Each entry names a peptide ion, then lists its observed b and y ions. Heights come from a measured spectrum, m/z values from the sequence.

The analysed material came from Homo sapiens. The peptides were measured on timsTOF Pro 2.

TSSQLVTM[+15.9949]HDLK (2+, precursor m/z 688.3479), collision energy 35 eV
260.197 88 y2
512.283 69 y4
517.262 100 b5
616.330 46 b6
972.518 17 y8

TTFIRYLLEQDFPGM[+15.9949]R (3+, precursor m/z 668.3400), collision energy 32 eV
391.713 100 b6++
448.255 72 b7++
498.216 56 y8++
554.758 49 y9++
611.300 74 y10++
782.420 62 b6
827.424 32 y13++
895.504 15 b7
995.425 50 y8
1108.509 54 y9

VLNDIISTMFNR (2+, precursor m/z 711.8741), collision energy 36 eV
213.160 31 b2
327.203 37 b3
436.230 49 y3
442.230 66 b4
555.314 27 b5
567.271 11 y4
668.318 52 y5
668.398 51 b6
755.350 65 y6
755.430 36 b7
868.435 100 y7
981.519 39 y8
1096.546 31 y9
1210.589 10 y10
1323.673 35 y11

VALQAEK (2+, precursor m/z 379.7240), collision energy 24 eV
276.155 15 y2
347.193 52 y3
475.251 59 y4
483.293 10 b5
588.335 92 y5
659.372 100 y6

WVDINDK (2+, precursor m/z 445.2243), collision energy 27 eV
262.140 19 y2
286.155 12 b2
376.183 100 y3
401.182 13 b3
489.267 33 y4
604.294 40 y5
703.362 92 y6

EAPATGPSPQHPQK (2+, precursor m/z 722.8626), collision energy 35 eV
298.140 100 b3
369.177 39 b4
372.224 92 y3
470.225 61 b5
509.283 45 y4
527.246 45 b6
624.299 67 b7
637.342 80 y5
711.331 38 b8
734.394 30 y6
821.426 64 y7
918.479 35 y8
936.442 56 b10
975.501 53 y9
1073.501 76 b11
1076.548 41 y10
1147.585 36 y11

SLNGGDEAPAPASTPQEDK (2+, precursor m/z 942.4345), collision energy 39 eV
391.182 27 y3
544.236 80 b6
616.294 54 y5
673.279 27 b7
717.341 27 y6
744.316 27 b8
804.373 32 y7
841.369 63 b9
912.406 100 b10
972.463 66 y9
1043.500 56 y10
1140.553 56 y11
1340.633 83 y13

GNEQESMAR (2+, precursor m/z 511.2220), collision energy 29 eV
246.156 12 y2
301.114 17 b3
377.197 9 y3
429.173 6 b4
464.229 56 y4
558.215 3 b5
593.271 100 y5
721.330 40 y6
850.372 13 y7

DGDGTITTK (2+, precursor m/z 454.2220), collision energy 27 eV
248.160 17 y2
288.083 12 b3
345.104 5 b4
349.208 74 y3
446.152 8 b5
462.292 35 y4
559.236 3 b6
563.340 31 y5
620.361 100 y6
660.284 1 b7
735.388 55 y7
761.331 2 b8
792.410 18 y8

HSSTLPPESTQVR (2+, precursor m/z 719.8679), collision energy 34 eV
274.187 33 y2
413.178 30 b4
526.262 17 b5
590.326 7 y5
719.368 27 y6
720.367 100 b7
816.421 41 y7
913.474 19 y8
1026.558 7 y9
1301.670 12 y12

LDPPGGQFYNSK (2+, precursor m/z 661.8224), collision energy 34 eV
229.118 49 b2
234.145 50 y2
348.188 47 y3
511.251 26 y4
537.267 60 b6
658.320 39 y5
786.378 100 y6
900.421 27 y8
997.474 31 y9
1094.526 12 y10

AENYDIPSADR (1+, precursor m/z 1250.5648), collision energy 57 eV
315.130 31 b3
448.215 27 y4
545.268 35 y5
593.220 31 b5
658.352 100 y6
706.304 19 b6
1050.485 40 y9

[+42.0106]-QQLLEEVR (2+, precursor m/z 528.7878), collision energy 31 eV
299.135 44 b2
403.230 41 y3
412.219 13 b3
532.273 100 y4
645.357 96 y5
758.441 28 y6